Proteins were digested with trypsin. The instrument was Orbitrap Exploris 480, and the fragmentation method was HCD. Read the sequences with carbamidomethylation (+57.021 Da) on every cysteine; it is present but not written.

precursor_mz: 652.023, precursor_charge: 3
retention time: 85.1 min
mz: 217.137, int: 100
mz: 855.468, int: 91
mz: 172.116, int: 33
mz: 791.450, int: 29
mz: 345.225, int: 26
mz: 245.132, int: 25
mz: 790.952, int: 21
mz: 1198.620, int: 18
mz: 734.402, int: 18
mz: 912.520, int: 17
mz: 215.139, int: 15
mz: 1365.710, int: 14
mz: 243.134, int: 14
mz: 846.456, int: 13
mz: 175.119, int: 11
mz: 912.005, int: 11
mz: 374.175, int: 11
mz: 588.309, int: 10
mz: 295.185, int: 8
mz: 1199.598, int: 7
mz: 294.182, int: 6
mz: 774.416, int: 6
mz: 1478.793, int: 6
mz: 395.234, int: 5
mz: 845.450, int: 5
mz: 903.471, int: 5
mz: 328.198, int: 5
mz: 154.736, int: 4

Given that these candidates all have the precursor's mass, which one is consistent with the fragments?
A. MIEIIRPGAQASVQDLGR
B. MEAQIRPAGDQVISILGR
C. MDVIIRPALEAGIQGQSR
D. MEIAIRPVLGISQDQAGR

Candidate A, MIEIIRPGAQASVQDLGR.

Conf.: 0.99
Peak labels: 175.119 -> y1, 345.225 -> y3, 588.309 -> y5, 774.416 -> y7, 845.450 -> y8, 1198.620 -> y12, 734.402 -> y14^2+, 790.952 -> y15^2+, 855.468 -> y16^2+, 912.005 -> y17^2+, 245.132 -> b2, 374.175 -> b3, 328.198 -> y3-NH3, 846.456 -> y16-H2O^2+, 217.137 -> a2, 215.139 -> internal-IE-CO, 243.134 -> internal-IE, 791.450 -> y15^2+ isotope